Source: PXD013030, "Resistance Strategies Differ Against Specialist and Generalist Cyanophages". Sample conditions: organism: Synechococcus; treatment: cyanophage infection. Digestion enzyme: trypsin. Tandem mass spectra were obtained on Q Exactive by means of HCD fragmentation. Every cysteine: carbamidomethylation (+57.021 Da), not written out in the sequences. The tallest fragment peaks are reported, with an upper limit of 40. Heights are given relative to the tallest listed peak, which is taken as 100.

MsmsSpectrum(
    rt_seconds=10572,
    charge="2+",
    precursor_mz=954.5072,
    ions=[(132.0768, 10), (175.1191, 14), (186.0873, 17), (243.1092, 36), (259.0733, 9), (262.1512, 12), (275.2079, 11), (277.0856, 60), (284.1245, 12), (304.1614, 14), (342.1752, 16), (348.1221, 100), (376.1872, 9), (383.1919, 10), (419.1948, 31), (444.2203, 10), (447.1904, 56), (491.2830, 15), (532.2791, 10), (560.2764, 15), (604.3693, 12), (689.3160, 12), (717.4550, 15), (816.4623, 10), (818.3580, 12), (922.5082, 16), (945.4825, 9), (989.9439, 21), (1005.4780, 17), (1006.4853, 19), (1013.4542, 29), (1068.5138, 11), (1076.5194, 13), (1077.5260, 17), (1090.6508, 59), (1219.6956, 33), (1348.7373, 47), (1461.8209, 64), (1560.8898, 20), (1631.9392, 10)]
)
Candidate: M[+15.9949]EAVLEEPYILLTDKK, 99%
Formula: C86H142N18O28S; Calculated mass: 1906.9962 Da; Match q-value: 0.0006; Neutral mass: 1907.000 Da
Peak labels: y2 +KK at 275.21; y4 +TD at 491.28; y5 +L at 604.37; y6 +L at 717.46; y9 +PYI at 1090.65; y10 +E at 1219.70; y11 +E at 1348.74; y12 +L at 1461.82; y13 +V at 1560.89; y14 +A at 1631.94; y14++ at 816.46; b2 +M[+15.9949]E at 277.09; b3 +A at 348.12; b4 +V at 447.19; b5 +L at 560.28; b6 +E at 689.32; b7 +E at 818.36; b2-H2O at 259.07; b3-CH4SO at 284.12; b4-CH4SO at 383.19; a4 at 419.19; a5 at 532.28; p-CH4SO++ at 922.51